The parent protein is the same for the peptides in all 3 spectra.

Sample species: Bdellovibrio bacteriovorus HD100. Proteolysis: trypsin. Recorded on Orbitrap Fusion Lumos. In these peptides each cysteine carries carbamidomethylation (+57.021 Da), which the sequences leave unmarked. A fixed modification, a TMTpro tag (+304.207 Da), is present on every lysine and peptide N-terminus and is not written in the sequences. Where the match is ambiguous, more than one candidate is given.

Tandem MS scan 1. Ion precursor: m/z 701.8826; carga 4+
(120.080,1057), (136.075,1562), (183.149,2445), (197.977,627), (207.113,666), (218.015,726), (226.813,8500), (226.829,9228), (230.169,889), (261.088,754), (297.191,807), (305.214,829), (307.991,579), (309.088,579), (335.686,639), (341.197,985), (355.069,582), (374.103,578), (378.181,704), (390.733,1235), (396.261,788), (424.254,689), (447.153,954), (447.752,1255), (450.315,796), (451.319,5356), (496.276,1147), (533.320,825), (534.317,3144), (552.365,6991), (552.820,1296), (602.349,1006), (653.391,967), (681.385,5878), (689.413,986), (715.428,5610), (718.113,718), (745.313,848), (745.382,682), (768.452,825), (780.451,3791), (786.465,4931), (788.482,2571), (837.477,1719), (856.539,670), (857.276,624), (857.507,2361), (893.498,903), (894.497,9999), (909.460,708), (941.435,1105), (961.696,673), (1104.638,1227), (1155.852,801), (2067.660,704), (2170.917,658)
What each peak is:
y1 +K: 451.319
y2 +T: 552.365
y3 +Y: 715.428
y4 +A: 786.465
y5 +A: 857.507
b2 +TQ: 534.317
b3 +F: 681.385
b4 +V: 780.451
b5 +G: 837.477
b6 +G: 894.497
b8 +PI: 1104.638
y4-H2O: 768.452
a3: 653.391
EM internal: 261.088
GEME internal: 447.153
PIVGE internal: 496.276
immonium F: 120.080
immonium Y: 136.075
tag ion: 305.214
Ranked matches:
1. TQFVGGPIVGEMEANLAAYTK | confident

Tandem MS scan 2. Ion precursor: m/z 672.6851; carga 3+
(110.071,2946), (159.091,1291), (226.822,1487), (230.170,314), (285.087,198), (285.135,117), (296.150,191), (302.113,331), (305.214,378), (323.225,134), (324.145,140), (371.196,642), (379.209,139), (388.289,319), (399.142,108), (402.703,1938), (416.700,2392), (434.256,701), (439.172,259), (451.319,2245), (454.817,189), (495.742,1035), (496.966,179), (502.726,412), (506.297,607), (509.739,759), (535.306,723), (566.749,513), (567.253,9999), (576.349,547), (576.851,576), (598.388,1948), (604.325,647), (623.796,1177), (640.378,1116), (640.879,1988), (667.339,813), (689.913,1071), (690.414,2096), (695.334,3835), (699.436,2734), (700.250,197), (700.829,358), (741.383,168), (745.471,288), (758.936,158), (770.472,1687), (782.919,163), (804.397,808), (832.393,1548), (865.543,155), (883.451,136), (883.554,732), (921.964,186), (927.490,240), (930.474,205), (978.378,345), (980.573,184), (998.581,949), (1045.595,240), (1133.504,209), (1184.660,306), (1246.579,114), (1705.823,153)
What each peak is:
y1 +K: 451.319
y2 +F: 598.388
y3 +T: 699.436
y4 +A: 770.472
y5 +L: 883.554
y6 +D: 998.581
y7 +W: 1184.660
y9 2+ +CH: 741.383
b1 +E: 434.256
b2 +T: 535.306
b3 +C: 695.334
b4 +H: 832.393
b4 2+: 416.700
b5 2+ +W: 509.739
b6 +D: 1133.504
b6 2+: 567.253
b7 +L: 1246.579
b7 2+: 623.796
y5-H2O: 865.543
y6-H2O: 980.573
b9-H2O 2+: 700.829
a3: 667.339
a4: 804.397
HW-CO internal: 296.150
WD internal: 302.113
HW internal: 324.145
TCH internal: 399.142
HWD internal: 439.172
immonium H: 110.071
immonium W: 159.091
tag ion: 305.214
Ranked matches:
1. ETCHWDLATFK | confident

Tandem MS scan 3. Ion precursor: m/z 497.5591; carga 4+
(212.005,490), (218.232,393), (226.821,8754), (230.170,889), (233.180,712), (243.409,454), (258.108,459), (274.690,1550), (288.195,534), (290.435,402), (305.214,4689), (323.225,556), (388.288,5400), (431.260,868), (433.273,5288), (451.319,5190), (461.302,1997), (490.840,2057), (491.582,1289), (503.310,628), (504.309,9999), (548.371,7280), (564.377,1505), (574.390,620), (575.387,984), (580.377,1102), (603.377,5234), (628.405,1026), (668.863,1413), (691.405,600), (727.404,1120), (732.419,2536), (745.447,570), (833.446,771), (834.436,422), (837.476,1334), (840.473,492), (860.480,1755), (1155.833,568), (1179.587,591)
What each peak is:
y1 +K: 451.319
y2 +P: 548.371
y2 2+: 274.690
y3 2+ +K: 490.840
y4 2+ +F: 564.377
y5 2+ +Q: 628.405
b1 +Q: 433.273
b2 +A: 504.309
b3 +V: 603.377
b4 +E: 732.419
b5 +Q: 860.480
a3: 575.387
EQ internal: 258.108
FK internal: 580.377
EQFK internal: 837.476
tag ion: 305.214
Ranked matches:
1. QAVEQFKPK | confident

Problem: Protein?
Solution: DegT/DnrJ/EryC1/StrS family protein (Bd2251, Q6MKX5).

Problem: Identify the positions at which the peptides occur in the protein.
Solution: TQFVGGPIVGEMEANLAAYTK (56-76), ETCHWDLATFK (134-144), QAVEQFKPK (145-153).

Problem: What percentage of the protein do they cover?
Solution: Of the 395 residues in the protein, the peptides cover 41, or 10%.